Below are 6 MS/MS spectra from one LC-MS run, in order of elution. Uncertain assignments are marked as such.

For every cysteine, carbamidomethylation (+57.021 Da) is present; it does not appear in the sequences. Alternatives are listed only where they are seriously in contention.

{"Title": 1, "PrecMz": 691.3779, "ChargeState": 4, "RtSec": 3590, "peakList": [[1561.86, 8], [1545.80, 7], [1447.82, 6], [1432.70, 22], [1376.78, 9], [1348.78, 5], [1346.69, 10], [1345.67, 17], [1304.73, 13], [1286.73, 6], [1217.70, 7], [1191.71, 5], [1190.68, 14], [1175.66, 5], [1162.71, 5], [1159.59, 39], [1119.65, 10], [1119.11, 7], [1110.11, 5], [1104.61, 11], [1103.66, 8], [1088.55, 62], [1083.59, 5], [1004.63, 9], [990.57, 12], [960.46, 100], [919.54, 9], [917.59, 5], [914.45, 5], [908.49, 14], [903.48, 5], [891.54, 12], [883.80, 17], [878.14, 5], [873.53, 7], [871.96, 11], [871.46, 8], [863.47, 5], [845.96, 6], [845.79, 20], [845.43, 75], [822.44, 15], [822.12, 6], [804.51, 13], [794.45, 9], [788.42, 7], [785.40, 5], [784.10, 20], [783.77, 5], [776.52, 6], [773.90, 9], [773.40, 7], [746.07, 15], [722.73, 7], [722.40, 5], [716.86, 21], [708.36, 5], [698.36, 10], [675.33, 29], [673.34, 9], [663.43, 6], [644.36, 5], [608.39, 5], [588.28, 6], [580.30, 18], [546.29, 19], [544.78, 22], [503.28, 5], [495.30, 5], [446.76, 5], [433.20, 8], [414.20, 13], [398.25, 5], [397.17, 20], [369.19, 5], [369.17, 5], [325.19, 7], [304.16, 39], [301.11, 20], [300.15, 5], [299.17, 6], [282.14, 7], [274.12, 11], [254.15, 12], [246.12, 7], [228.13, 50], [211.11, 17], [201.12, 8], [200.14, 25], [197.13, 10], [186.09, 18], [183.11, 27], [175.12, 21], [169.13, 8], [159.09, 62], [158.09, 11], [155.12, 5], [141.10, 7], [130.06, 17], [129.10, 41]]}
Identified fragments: y1 = 175.12 | y2 = 304.16 | y3 = 433.20 | y4 = 546.29 | y5 = 675.33 | y6 = 788.42 | y7 = 845.43 | y8 = 960.46 | y9 = 1088.55 | y9^2 = 544.78 | y10 = 1159.59 | y10^2 = 580.30 | y11 = 1345.67 | y11^2 = 673.34 | y12 = 1432.70 | y12^2 = 716.86 | y13 = 1545.80 | y13^2 = 773.40 | y15^2 = 871.46 | y19^3 = 722.40 | y20^3 = 746.07 | y21^3 = 783.77 | y22^3 = 822.12 | y23^3 = 845.79 | y24^3 = 883.80 | b2 = 228.13 | b3 = 299.17 | b4 = 414.20 | b9 = 908.49 | b12 = 1217.70 | b24^3 = 863.47 | y1-NH3 = 158.09 | y20-NH3^2 = 1110.11 | b2-NH3 = 211.11 | b3-NH3 = 282.14 | b4-NH3 = 397.17 | a2 = 200.14 | int PV-CO = 169.13 | int IS-H2O = 183.11 | int NA = 186.09 | int PV = 197.13 | int IS = 201.12 | int SW-CO = 246.12 | int SW = 274.12 | int ADI = 300.15 | int NAD = 301.11 | int IAGR = 398.25 | Imm-W = 159.09 | y19^3 iso1 = 722.73 | y13^2 iso1 = 773.90 | y15^2 iso1 = 871.96
Candidate sequences:
1) INADIAGRPLPVISWAKDGIEIEER (0.99)
Precursor error: +2.2 ppm
Bonds covered: 21 of 24

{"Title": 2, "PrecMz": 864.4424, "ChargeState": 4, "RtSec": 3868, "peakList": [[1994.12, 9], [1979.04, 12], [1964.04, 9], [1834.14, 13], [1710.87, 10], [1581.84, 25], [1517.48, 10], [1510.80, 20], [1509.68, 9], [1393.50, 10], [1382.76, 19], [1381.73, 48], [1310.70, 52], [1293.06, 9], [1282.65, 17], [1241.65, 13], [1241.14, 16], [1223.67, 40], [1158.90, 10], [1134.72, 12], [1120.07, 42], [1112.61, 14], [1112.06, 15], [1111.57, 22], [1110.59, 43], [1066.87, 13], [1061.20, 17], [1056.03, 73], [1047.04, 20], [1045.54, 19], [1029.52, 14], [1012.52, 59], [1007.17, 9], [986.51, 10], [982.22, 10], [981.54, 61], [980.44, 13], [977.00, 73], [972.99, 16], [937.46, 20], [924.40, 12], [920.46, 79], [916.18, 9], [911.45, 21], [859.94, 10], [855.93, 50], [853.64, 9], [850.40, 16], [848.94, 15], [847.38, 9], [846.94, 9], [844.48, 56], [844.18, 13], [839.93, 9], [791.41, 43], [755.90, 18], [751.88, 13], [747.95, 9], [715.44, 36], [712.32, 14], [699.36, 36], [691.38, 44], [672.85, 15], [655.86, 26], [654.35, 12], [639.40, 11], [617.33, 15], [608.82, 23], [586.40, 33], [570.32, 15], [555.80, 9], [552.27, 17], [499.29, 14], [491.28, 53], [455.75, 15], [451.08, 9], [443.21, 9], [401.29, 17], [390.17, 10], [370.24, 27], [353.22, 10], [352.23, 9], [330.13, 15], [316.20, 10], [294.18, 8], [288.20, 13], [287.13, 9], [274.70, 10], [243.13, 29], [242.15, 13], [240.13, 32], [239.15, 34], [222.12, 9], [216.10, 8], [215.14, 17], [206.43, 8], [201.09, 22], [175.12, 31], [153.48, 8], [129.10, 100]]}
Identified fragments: y1 = 175.12 | y2 = 288.20 | y3 = 401.29 | y5 = 586.40 | y6 = 715.44 | y6^3 = 239.15 | y7 = 844.48 | y8 = 981.54 | y8^2 = 491.28 | y9 = 1110.59 | y9^2 = 555.80 | y10 = 1223.67 | y11 = 1310.70 | y11^2 = 655.86 | y12 = 1381.73 | y12^2 = 691.38 | y13 = 1510.80 | y13^2 = 755.90 | y14 = 1581.84 | y14^2 = 791.41 | y15 = 1710.87 | y15^2 = 855.93 | y16^2 = 920.46 | y17^2 = 977.00 | y18^2 = 1012.52 | y19^2 = 1056.03 | y20^2 = 1120.07 | y22^2 = 1241.14 | y28^3 = 1066.87 | b3 = 370.24 | b4 = 499.29 | b5 = 570.32 | b6 = 699.36 | b9^2 = 552.27 | b10^2 = 608.82 | b11^2 = 672.85 | b13^2 = 751.88 | b16^2 = 937.46 | b17^2 = 972.99 | y15-H2O^2 = 846.94 | y16-H2O^2 = 911.45 | y19-H2O^2 = 1047.04 | b2-NH3 = 240.13 | b3-H2O = 352.23 | b3-NH3 = 353.22 | prec-H2O^4 = 859.94 | int EA = 201.09 | int LE-CO = 215.14 | int QS = 216.10 | int QL = 242.15 | int LE = 243.13 | int QSA = 287.13 | int EAE = 330.13 | int M(ox)EL = 390.17 | int LEAE = 443.21
Candidate sequences:
1) KQLEAEKM(ox)ELQSALEEAEASLEHEEGKILR (0.99)
Precursor error: +3.1 ppm
Bonds covered: 26 of 29

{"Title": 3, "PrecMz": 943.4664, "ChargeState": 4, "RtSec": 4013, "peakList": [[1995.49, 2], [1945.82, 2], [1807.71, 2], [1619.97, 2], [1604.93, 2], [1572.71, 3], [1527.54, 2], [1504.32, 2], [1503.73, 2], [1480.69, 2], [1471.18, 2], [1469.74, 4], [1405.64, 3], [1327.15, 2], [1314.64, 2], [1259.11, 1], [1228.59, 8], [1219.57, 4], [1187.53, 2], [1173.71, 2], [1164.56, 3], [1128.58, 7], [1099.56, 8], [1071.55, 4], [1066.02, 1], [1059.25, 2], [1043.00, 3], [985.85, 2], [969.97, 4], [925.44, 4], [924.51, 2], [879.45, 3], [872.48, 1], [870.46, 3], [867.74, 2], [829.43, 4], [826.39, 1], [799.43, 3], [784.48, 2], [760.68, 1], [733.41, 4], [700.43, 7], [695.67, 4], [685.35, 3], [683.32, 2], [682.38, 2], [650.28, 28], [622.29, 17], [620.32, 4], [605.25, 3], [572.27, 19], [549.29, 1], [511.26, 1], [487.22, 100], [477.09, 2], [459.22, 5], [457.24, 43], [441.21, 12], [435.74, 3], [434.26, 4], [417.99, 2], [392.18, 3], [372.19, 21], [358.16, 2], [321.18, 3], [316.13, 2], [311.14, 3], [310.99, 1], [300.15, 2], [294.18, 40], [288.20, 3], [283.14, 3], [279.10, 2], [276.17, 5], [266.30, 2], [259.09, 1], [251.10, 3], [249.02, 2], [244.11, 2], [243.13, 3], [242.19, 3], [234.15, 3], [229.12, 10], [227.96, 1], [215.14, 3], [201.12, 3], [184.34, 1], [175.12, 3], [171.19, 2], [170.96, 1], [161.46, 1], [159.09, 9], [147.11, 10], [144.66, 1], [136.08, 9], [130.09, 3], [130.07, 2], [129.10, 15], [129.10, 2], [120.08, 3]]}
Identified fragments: y1 = 147.11 | y2 = 234.15 | y3 = 321.18 | y4 = 434.26 | y5 = 549.29 | y6 = 620.32 | y7 = 733.41 | y8 = 870.46 | y8^2 = 435.74 | y10 = 1099.56 | y13 = 1469.74 | y14^2 = 799.43 | y18^2 = 1043.00 | y18^3 = 695.67 | y21^2 = 1228.59 | y25^2 = 1471.18 | b2 = 242.19 | b7 = 829.43 | b9 = 1071.55 | b10 = 1128.58 | b11 = 1314.64 | b13 = 1572.71 | y1-H2O = 129.10 | y1-NH3 = 130.09 | y17-NH3^2 = 969.97 | y21-H2O^2 = 1219.57 | y24-H2O^2 = 1405.64 | b6-H2O = 682.38 | b8-H2O = 924.51 | b22-H2O^2 = 1327.15 | int LEG = 300.15 | int IED = 358.16 | int DNEK = 487.22 | Imm-W = 159.09
Candidate sequences:
1) KIEDLTELEGWEELEDNEKEQITQHIADLSSK at M+1 (0.90)
Bonds covered: 18 of 31

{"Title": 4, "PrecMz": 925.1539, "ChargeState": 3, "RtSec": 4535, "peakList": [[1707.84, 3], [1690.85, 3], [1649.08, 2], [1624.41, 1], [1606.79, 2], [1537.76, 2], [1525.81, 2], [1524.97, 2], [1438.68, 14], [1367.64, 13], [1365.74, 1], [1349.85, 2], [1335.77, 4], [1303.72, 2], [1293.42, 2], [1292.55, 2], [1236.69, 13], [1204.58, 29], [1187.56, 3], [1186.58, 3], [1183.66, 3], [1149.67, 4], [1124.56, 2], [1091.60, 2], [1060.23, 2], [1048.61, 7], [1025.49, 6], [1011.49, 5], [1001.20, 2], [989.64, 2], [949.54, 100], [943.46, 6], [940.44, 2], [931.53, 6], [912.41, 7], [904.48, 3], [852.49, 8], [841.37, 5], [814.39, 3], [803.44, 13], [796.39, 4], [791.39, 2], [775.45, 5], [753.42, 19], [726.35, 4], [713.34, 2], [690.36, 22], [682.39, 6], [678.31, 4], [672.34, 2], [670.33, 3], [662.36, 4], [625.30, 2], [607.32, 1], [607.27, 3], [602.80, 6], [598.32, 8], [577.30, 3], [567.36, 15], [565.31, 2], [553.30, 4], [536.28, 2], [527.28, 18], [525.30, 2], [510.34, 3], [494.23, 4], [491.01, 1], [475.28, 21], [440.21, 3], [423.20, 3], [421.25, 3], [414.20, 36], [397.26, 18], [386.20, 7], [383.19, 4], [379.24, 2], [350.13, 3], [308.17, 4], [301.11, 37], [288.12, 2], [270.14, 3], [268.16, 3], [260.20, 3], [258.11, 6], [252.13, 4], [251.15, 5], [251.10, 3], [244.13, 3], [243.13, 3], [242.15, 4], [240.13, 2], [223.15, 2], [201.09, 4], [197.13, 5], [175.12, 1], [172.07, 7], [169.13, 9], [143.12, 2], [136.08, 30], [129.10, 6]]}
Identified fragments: y2 = 260.20 | y3 = 397.26 | y4 = 510.34 | y5 = 567.36 | y6 = 682.39 | y7 = 753.42 | y8 = 852.49 | y9 = 949.54 | y9^2 = 475.28 | y10 = 1048.61 | y11 = 1149.67 | y12 = 1236.69 | y13 = 1335.77 | b2 = 172.07 | b3 = 301.11 | b4 = 414.20 | b5 = 527.28 | b6 = 598.32 | b7 = 713.34 | b8 = 814.39 | b11 = 1204.58 | b11^2 = 602.80 | b12 = 1367.64 | b13 = 1438.68 | b14 = 1537.76 | y1-H2O = 129.10 | y3-H2O = 379.24 | y9-H2O = 931.53 | b8-H2O = 796.39 | b9-H2O = 943.46 | b10-H2O^2 = 536.28 | b11-NH3 = 1187.56 | b15-H2O = 1606.79 | a4 = 386.20 | int VP-CO = 169.13 | int VP = 197.13 | int AE = 201.09 | int LH-CO = 223.15 | int EI = 243.13 | int KD = 244.13 | int LH = 251.15 | int PVA = 268.16 | int ADT = 288.12 | int GLH = 308.17 | int DYA = 350.13 | int PVAD = 383.19 | int GLHL = 421.25 | int DGLH = 423.20 | int PVADG = 440.21 | int PVADGL = 553.30 | Imm-Y = 136.08
Candidate sequences:
1) (carb)-GAEILADTFKDYAVSTVPVADGLHLK (0.99)
Precursor error: +2.3 ppm
Bonds covered: 21 of 25

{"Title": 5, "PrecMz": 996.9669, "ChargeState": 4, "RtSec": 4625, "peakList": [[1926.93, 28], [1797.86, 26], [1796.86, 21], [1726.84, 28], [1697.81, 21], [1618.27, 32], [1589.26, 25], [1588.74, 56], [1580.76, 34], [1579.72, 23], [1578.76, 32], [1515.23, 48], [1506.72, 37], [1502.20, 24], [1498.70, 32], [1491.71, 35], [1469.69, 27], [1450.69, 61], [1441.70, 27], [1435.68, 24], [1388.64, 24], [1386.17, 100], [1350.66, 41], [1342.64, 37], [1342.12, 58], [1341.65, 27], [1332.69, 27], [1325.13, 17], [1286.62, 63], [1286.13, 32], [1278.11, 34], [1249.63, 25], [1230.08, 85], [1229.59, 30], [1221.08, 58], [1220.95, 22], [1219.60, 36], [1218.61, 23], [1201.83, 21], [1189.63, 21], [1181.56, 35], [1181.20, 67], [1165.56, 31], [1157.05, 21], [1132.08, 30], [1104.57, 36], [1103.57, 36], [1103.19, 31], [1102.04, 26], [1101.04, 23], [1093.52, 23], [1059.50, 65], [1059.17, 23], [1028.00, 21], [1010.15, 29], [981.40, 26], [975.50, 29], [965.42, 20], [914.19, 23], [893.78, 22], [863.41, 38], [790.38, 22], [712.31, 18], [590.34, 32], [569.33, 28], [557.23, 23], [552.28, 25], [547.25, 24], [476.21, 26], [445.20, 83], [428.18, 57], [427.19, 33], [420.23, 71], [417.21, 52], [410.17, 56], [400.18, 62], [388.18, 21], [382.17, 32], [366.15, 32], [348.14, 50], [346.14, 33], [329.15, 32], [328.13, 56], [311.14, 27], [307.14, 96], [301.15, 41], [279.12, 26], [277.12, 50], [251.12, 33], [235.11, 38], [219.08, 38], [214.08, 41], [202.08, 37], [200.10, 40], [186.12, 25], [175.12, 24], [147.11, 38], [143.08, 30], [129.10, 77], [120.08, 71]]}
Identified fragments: y1 = 147.11 | y2 = 307.14 | y3 = 420.23 | y5 = 590.34 | y8 = 975.50 | y9 = 1103.57 | y9^2 = 552.28 | y10 = 1218.61 | y12 = 1491.71 | y13 = 1578.76 | y14^2 = 863.41 | y15 = 1796.86 | y18^2 = 1101.04 | y19^2 = 1165.56 | y20^2 = 1230.08 | y21^2 = 1286.62 | y22^2 = 1350.66 | y23^2 = 1386.17 | y25^3 = 1010.15 | y26^3 = 1059.17 | b4 = 346.14 | b5 = 445.20 | y1-H2O = 129.10 | y19-NH3^2 = 1157.05 | y20-H2O^2 = 1221.08 | y21-NH3^2 = 1278.11 | y22-H2O^2 = 1341.65 | y22-NH3^2 = 1342.12 | y24-NH3^2 = 1441.70 | y26-NH3^2 = 1579.72 | b3-H2O = 214.08 | b4-H2O = 328.13 | b5-H2O = 427.19 | b5-NH3 = 428.18 | a5 = 417.21 | int QA = 200.10 | int SN = 202.08 | int SM = 219.08 | int FS = 235.11 | int MF-CO = 251.12 | int FE = 277.12 | int MF = 279.12 | int SNV = 301.15 | int EQA-H2O = 311.14 | int EQA = 329.15 | int FSM-H2O = 348.14 | int FSM = 366.15 | int SSNV = 388.18 | int FEQA = 476.21 | Imm-F = 120.08 | y26^3 iso1 = 1059.50 | y9 iso1 = 1104.57 | y15 iso1 = 1797.86
Candidate sequences:
1) GSSNVFSMFEQAQIQ(deam)EFKEAFSCIDQNRDGIICK (0.80)
2) GSSNVFSMFEQAQ(deam)IQEFKEAFSCIDQNRDGIICK (0.15)
The site of the modification is ambiguous.

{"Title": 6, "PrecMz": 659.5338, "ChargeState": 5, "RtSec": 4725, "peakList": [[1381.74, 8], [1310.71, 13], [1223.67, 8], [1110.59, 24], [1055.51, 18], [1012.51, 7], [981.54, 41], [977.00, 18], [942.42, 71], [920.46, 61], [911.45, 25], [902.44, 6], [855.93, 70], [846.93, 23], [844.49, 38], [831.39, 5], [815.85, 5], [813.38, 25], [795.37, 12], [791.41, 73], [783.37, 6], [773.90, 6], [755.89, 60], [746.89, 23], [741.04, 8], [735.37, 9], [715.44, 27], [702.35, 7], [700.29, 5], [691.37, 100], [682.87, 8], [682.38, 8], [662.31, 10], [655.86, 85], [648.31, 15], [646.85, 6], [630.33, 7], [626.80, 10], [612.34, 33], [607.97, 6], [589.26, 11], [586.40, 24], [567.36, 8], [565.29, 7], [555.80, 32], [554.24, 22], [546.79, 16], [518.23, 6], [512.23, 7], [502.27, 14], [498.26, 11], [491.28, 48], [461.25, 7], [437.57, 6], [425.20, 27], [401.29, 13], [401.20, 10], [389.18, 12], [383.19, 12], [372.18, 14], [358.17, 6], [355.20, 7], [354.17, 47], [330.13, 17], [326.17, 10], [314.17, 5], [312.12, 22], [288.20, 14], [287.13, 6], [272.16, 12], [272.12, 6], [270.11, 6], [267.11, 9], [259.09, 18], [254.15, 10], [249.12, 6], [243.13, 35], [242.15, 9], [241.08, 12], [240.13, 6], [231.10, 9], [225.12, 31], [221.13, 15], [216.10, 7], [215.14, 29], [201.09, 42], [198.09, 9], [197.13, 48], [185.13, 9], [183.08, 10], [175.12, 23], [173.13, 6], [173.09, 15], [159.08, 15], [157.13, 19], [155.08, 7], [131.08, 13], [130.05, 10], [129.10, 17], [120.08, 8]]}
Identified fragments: y1 = 175.12 | y2 = 288.20 | y3 = 401.29 | y5 = 586.40 | y6 = 715.44 | y7 = 844.49 | y8 = 981.54 | y8^2 = 491.28 | y9 = 1110.59 | y9^2 = 555.80 | y10 = 1223.67 | y10^2 = 612.34 | y11 = 1310.71 | y11^2 = 655.86 | y11^3 = 437.57 | y12 = 1381.74 | y12^2 = 691.37 | y12^3 = 461.25 | y13^2 = 755.89 | y14^2 = 791.41 | y15^2 = 855.93 | y16^2 = 920.46 | y17^2 = 977.00 | y18^2 = 1012.51 | b2 = 225.12 | b3 = 354.17 | b4 = 425.20 | b5 = 554.24 | b7 = 813.38 | b8 = 942.42 | b9 = 1055.51 | y9-H2O^2 = 546.79 | y11-H2O^2 = 646.85 | y13-H2O^2 = 746.89 | y15-H2O^2 = 846.93 | y16-H2O^2 = 911.45 | b7-H2O = 795.37 | b11-H2O^2 = 626.80 | b12-H2O^2 = 662.31 | b14-H2O^2 = 783.37 | a2 = 197.13 | a3 = 326.17 | int SA-CO = 131.08 | int AL-CO = 157.13 | int SA = 159.08 | int EA-CO = 173.09 | int EA-H2O = 183.08 | int AL = 185.13 | int QS-H2O = 198.09 | int EA = 201.09 | int LE-CO = 215.14 | int QS = 216.10 | int EE-CO = 231.10 | int EE-H2O = 241.08 | int LQ = 242.15 | int LE = 243.13 | int SAL-H2O = 254.15 | int EE = 259.09 | int EH = 267.11 | int AEA = 272.12 | int SAL = 272.16 | int QSA = 287.13 | int EAE-H2O = 312.12 | int LEA = 314.17 | int EAE = 330.13 | int LEE = 372.18 | int EKM = 389.18 | int SALE = 401.20 | int KMEL = 502.27 | int EKME = 518.23
Candidate sequences:
1) (pyro)-QLEAEKMELQSALEEAEASLEHEEGKILR (0.99)
Precursor error: +5.9 ppm
Bonds covered: 24 of 28

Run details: Material from Homo sapiens was analysed. Sample conditions: clinical group: histologically normal; time: fetal; material: heart; extract: basic reversed-phase peptide fractionation; method: basic reversed-phase fractionation, LTQ Orbitrap Elite; fraction: 23. Protease used: trypsin. MS/MS fragmentation: HCD.